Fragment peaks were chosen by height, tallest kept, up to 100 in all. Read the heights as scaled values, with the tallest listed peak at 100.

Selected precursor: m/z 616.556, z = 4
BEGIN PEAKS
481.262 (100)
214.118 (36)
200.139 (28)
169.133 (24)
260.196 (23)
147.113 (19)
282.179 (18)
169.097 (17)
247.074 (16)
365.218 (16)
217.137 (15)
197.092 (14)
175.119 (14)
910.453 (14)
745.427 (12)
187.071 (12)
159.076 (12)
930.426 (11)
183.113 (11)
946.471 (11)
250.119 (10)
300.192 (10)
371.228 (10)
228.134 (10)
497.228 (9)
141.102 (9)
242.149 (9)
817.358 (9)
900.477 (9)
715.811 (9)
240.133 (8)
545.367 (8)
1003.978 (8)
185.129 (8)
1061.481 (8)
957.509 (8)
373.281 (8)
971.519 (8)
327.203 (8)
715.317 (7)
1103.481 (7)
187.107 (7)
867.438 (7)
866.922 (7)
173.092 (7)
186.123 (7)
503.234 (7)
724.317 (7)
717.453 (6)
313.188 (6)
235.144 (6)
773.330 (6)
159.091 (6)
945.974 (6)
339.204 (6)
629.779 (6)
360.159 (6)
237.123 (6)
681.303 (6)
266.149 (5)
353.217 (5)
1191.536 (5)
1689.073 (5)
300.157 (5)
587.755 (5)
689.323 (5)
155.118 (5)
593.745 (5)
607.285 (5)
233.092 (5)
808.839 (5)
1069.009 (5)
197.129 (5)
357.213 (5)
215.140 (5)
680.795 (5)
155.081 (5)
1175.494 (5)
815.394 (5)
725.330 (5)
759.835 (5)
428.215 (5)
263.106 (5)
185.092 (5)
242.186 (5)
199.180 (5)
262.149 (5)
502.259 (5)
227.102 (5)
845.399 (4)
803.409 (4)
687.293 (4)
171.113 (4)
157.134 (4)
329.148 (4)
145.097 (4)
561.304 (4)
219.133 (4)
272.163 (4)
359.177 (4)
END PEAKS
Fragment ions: 147.113 = y1 +K, 260.196 = y2 +L, 373.281 = y3 +I, 545.367 = y5 +TA, 717.453 = y7 +TA, 910.453 = y17++, 945.974 = y18++ +A, 1069.009 = y20++ +MD, 214.118 = b2 +VN, 327.203 = b3 +L, 242.186 = y2-H2O, 300.192 = y6-NH3++, 197.092 = b2-NH3, 186.123 = a2, 946.471 = y18++ isotope
Interpretation: VNLMDASGAERKDEDDTATAILK (confidence 90%)
Molecular formula: C101H171N29O40S | Calculated mass: 2462.1959 Da | Matched intensity: 20% | Bonds covered: 9 of 22 | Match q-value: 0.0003 | Protein match: Cell division control protein 48 (MMYC01_207717, A0A175VYV0) | Residues: 16-38

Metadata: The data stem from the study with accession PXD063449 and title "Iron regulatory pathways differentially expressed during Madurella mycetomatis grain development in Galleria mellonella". The analysed material came from Madurella mycetomatis. The sample: strain: MM55; material: mycelia; treatment: iron limitation; time: 7 days; medium: iron-deplete yeast nitrogen base with glucose and glutamine, pH 6.5; extract: SDS lysate, FASP tryptic digest. Digest: trypsin. For these measurements the instrument was Q Exactive and fragmentation was done by HCD.